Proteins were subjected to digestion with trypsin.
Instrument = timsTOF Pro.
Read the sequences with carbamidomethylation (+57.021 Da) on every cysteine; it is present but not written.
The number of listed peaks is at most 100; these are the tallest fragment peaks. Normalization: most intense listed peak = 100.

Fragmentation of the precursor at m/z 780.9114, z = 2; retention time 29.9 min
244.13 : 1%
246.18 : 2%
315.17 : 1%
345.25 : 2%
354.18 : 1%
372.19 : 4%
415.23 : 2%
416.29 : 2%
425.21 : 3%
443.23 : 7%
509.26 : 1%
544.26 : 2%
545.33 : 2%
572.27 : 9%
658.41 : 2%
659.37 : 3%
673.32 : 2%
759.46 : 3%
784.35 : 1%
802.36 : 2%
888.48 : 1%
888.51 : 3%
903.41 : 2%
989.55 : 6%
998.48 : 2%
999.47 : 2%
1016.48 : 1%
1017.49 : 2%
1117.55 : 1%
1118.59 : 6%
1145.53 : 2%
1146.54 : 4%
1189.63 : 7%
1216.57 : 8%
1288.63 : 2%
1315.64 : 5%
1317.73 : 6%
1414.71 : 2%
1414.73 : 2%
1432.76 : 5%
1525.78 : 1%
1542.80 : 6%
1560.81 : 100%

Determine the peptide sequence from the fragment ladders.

The 2+ precursor at m/z 780.9114 corresponds to a neutral mass of 1559.808 Da.

Series: y; read from: C-terminus; start: water plus a proton (19.018):
y2 246.18: +227.16 = a gap that may be K + V (this step gives no order)
y3 345.25: +99.07 = V
y4 416.29: +71.04 = A
y5 545.33: +129.04 = E
y6 658.41: +113.08 = L/I
y7 759.46: +101.05 = T
y8 888.51: +129.05 = E
y9 989.55: +101.04 = T
y10 1118.59: +129.04 = E
y11 1189.63: +71.04 = A
y12 1317.73: +128.10 = K
y13 1432.76: +115.03 = D
End of the y ladder to MH+: 128.06 = a gap that may be Q, or A + G (this step gives no order)

The b ions, taken from the N-terminus, build up from a proton (1.007):
b? 372.19: +371.18 = a gap, not read here
b? 443.23: +71.04 = A
b? 572.27: +129.04 = E
b? 673.32: +101.05 = T
b? 802.36: +129.04 = E
b? 903.41: +101.05 = T
b? 1016.48: +113.07 = L/I
b? 1145.53: +129.05 = E
b? 1216.57: +71.04 = A
b? 1315.64: +99.07 = V
b? 1414.71: +99.07 = V
Subtracting water and the last b ion from MH+: 128.09 = K

What the steps support is [gap 128.06]DKAETETLEAVVK; they leave the rest open. L stands for leucine or isoleucine, which have the same mass.

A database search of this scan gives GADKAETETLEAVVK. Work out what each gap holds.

GA accounts for the 128.06 gap (calc. 128.059).
Total: 1559.804 Da calculated, 1559.808 Da from the precursor.

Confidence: 99%
What each peak is: 244.13 -> internal-DK | 246.18 -> y2 | 315.17 -> internal-ADK | 345.25 -> y3 | 354.18 -> b4-H2O | 372.19 -> b4 | 415.23 -> a5 | 416.29 -> y4 | 425.21 -> b5-H2O | 443.23 -> b5 | 545.33 -> y5 | 572.27 -> b6 | 658.41 -> y6 | 659.37 -> y12^2+ | 673.32 -> b7 | 759.46 -> y7 | 784.35 -> b8-H2O | 802.36 -> b8 | 888.51 -> y8 | 903.41 -> b9 | 989.55 -> y9 | 998.48 -> b10-H2O | 999.47 -> b10-NH3 | 1016.48 -> b10 | 1117.55 -> a11 | 1118.59 -> y10 | 1145.53 -> b11 | 1189.63 -> y11 | 1216.57 -> b12 | 1315.64 -> b13 | 1317.73 -> y12 | 1414.71 -> b14 | 1414.73 -> y13-H2O | 1432.76 -> y13 | 1560.81 -> prec